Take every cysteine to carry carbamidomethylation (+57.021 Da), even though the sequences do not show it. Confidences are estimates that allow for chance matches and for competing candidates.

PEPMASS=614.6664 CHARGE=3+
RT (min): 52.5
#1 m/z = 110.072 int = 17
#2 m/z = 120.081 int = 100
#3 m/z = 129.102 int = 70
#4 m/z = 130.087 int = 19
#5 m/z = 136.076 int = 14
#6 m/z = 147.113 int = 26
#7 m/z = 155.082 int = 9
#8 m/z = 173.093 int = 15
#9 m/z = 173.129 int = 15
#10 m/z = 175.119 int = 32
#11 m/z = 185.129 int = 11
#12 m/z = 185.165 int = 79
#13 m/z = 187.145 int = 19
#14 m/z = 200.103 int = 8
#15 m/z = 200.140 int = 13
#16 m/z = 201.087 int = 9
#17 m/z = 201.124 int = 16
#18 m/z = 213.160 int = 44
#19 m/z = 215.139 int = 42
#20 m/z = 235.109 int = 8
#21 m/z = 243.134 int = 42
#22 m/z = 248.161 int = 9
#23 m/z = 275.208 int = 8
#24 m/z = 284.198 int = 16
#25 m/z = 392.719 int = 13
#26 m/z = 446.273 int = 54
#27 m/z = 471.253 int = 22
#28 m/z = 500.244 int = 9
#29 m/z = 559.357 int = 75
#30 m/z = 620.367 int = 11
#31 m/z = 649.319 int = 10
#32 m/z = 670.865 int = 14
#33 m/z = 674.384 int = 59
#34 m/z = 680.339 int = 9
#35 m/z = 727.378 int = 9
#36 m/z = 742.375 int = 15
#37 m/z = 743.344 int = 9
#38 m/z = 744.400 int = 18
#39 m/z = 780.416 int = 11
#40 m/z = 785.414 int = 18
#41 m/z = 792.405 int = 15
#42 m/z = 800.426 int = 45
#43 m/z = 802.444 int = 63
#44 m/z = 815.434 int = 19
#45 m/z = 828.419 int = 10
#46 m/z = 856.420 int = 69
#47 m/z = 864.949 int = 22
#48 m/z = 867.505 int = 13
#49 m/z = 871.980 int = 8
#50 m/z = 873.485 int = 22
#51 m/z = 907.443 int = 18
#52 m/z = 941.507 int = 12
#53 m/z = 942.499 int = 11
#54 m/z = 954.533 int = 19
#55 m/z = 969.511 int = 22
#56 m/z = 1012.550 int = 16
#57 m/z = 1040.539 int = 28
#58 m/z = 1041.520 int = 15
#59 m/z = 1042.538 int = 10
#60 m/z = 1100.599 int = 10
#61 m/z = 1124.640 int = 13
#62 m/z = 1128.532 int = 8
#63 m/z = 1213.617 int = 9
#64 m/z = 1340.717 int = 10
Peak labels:
175.119	y1
185.129	internal-LA
200.103	internal-AQ
215.139	a2
243.134	b2
392.719	y7-H2O^2
446.273	y4
500.244	internal-VERD
559.357	y5
674.384	y6
742.375	b6
785.414	y7-NH3
800.426	y14^2
802.444	y7
828.419	a7
856.420	b7
864.949	y15^2
873.485	y8
941.507	a8
969.511	b8
1012.550	a9
1040.539	b9
1100.599	y10
Hits: {"LEVERDNLAQDLGTLR": "90%"}
Mass error: +7.1 ppm
Explained intensity: 47%
Taxon: Oryctolagus cuniculus

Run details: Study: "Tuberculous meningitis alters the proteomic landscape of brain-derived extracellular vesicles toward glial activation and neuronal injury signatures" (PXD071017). Species of origin: Oryctolagus cuniculus. Recorded for this sample: material: brain-derived extracellular vesicles. Digested with trypsin. Instrument for these spectra: Orbitrap Exploris 240.